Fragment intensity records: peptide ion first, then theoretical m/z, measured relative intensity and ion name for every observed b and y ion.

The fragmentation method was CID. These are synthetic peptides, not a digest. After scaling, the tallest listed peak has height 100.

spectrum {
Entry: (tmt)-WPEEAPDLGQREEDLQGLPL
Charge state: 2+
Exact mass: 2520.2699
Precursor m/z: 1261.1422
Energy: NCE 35
1147.068 (100)[b18++] 941.444 (37)[b14++] 1054.504 (30)[b7] 1467.780 (30)[y13] 1090.526 (24)[b17++] 1062.016 (13)[b16++] 416.250 (10)[b1] 1679.860 (10)[y15]
771.387 (9)[b4] 842.425 (8)[b5] 1195.595 (7)[b19++] 1881.882 (7)[b14] 1750.897 (6)[y16] 642.345 (4)[b3] 1167.588 (4)[b8] 1879.940 (4)[y17]
883.931 (3)[b13++] 1053.521 (3)[y19++] 1224.610 (3)[b9] 1354.696 (3)[y12] 884.472 (2)[y8] 1169.616 (2)[y10] 1352.668 (2)[b10] 640.403 (1)[y6]
939.477 (1)[b6] 940.473 (1)[y17++] 997.987 (1)[b15++] 1508.770 (1)[b11] 1637.812 (1)[b12] 1766.855 (1)[b13]
}

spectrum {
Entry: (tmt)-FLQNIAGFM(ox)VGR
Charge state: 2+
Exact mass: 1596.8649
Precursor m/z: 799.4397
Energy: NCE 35
916.545 (100)[b6] 845.508 (75)[b5] 732.424 (74)[b4] 618.381 (68)[b3] 753.371 (64)[y7] 490.323 (49)[b2] 973.567 (46)[b7] 1120.635 (45)[b8]
682.334 (43)[y6] 377.239 (42)[b1] 980.498 (34)[y9] 1221.641 (34)[y11] 1108.557 (30)[y10] 1267.671 (22)[b9] 1423.760 (20)[b11] 866.455 (14)[y8]
625.313 (11)[y5] 331.209 (7)[y3] 478.244 (5)[y4] 611.324 (5)[y11++] 1366.739 (5)[b10] 554.782 (4)[y10++] 341.671 (3)[y6++] 433.731 (3)[y8++]
}

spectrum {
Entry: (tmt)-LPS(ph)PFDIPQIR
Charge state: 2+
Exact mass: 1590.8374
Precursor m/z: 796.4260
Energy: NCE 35
626.398 (100)[y5] 985.547 (94)[y8] 966.453 (48)[b6] 343.254 (47)[b1] 1249.598 (36)[y10] 513.314 (31)[y4] 1152.545 (23)[y9] 1079.538 (21)[b7]
741.425 (11)[y6] 607.305 (6)[b3] 576.776 (5)[y9++] 704.358 (5)[b4] 625.302 (4)[y10++] 1417.733 (4)[b10] 440.307 (3)[b2] 851.427 (3)[b5]
888.494 (1)[y7]
}

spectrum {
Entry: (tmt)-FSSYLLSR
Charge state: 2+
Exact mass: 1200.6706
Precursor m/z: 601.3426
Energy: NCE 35
827.450 (100)[b5] 825.446 (51)[y7] 714.366 (50)[b4] 940.534 (50)[b6] 1027.566 (28)[b7] 377.239 (19)[b1] 738.414 (17)[y6] 488.319 (15)[y4]
551.303 (15)[b3] 244.663 (12)[y4++] 464.271 (12)[b2] 175.119 (10)[y1] 651.382 (8)[y5] 375.235 (6)[y3] 262.151 (4)[y2]
}